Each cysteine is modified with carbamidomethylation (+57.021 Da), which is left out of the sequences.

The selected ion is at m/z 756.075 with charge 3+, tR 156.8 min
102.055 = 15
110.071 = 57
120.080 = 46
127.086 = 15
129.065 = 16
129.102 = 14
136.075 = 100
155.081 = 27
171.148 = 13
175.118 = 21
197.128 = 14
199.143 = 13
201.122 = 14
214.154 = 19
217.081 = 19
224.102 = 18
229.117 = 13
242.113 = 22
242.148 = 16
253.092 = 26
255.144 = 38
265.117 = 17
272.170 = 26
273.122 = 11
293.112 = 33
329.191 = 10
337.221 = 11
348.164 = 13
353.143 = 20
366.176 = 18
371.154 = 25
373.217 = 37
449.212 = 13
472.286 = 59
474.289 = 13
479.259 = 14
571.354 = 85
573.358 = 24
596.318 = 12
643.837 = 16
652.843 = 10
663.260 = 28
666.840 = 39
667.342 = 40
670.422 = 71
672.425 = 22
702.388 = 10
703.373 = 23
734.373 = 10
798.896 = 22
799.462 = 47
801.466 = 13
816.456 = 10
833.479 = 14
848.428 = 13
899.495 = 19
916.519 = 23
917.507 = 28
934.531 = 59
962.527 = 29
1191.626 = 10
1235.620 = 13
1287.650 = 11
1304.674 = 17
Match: QILLHDLTPGSEYEVVVTPR 0.99
Formula: C102H164N26O32
Share of listed intensity explained: 83%
Cleavages seen: 12 of 19
Protein match: Fibronectin type III domain containing protein (Bm4801, A0A4E9F3V9)
Location: 3092-3111
Species: Brugia malayi
Ions assigned: E immonium (102.055) | H immonium (110.071) | internal-PG-CO (127.086) | Y immonium (136.075) | internal-PG (155.081) | internal-VV-CO (171.148) | y1 (175.118) | internal-VV (199.143) | internal-VT (201.122) | a2 (214.154) | internal-SE (217.081) | internal-PGS-H2O (224.102) | internal-DL (229.117) | internal-PGS (242.113) | b2 (242.148) | internal-HD (253.092) | y2-NH3 (255.144) | internal-EY-CO (265.117) | y2 (272.170) | internal-EY (293.112) | b3-H2O (337.221) | internal-LHD (366.176) | internal-PGSE (371.154) | y3 (373.217) | y4 (472.286) | internal-LLHD (479.259) | y5 (571.354) | b12-H2O++ (643.837) | b12++ (652.843) | internal-PGSEYE (663.260) | y12++ (666.840) | y12++ M+1 (667.342) | y6 (670.422) | b6-H2O (702.388) | b6-NH3 (703.373) | b13++ (734.373) | b14++ (798.896) | y7 (799.462) | b7-NH3 (816.456) | b7 (833.479) | b15++ (848.428) | b8-H2O (916.519) | b8-NH3 (917.507) | b8 (934.531) | y8 (962.527) | y11 (1235.620) | b12-NH3 (1287.650) | b12 (1304.674)

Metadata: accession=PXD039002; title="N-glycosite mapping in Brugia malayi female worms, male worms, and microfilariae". Biological source: Brugia malayi. The sample: material: whole worms; time: adult male; treatment: PNGase F deglycosylation in 18O water; extract: total tryptic peptides (no enrichment). The protease here was trypsin. The instrument in this experiment was Q Exactive.